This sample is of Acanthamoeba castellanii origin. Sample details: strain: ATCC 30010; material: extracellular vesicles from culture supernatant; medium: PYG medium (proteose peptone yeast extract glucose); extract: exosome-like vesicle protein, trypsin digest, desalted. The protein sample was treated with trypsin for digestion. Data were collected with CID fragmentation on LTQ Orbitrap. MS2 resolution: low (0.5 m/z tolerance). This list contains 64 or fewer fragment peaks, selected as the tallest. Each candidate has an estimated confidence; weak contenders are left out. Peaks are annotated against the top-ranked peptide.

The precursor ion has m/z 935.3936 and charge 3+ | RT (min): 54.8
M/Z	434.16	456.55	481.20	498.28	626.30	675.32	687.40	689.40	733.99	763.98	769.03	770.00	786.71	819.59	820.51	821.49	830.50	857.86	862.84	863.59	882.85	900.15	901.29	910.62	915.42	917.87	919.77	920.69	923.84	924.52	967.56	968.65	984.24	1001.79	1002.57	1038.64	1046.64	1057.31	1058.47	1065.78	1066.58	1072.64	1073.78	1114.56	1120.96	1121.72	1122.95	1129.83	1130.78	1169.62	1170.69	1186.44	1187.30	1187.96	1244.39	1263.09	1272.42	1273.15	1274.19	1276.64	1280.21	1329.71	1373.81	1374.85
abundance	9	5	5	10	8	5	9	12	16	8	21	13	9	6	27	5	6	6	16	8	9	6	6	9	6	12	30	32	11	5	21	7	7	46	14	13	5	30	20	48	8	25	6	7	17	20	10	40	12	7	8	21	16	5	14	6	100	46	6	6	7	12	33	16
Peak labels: y6 (689.40) | y7 (820.51) | y8 (967.56) | y9 (1038.64) | y10 (1169.62) | y11 (1329.71) | y12++ (733.99) | y15++ (862.84) | y17++ (1001.79) | y18++ (1065.78) | y19++ (1129.83) | y20++ (1186.44) | y22++ (1272.42) | b4 (434.16) | b6 (675.32) | b22++ (1280.21) | y22-H2O++ (1263.09) | b16-H2O++ (910.62) | b16++ or y16++ (919.77) | y7 isotope (821.49) | y8 isotope (968.65)
Top hit: C[Carbamidomethyl]TGDLQQYDSVAHC[Carbamidomethyl]MAFMQSLDAR (prob. 0.90)
Share of listed intensity explained: 46%
Bond coverage: 14 of 23
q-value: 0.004
Source protein: Zinc finger protein (ACA1_066080, L8GXW3)
Location: 197-220
Order taken from the database: C1-T2, G3-D4, Y8-D9, S10-A12, Q19-D22, A23-R24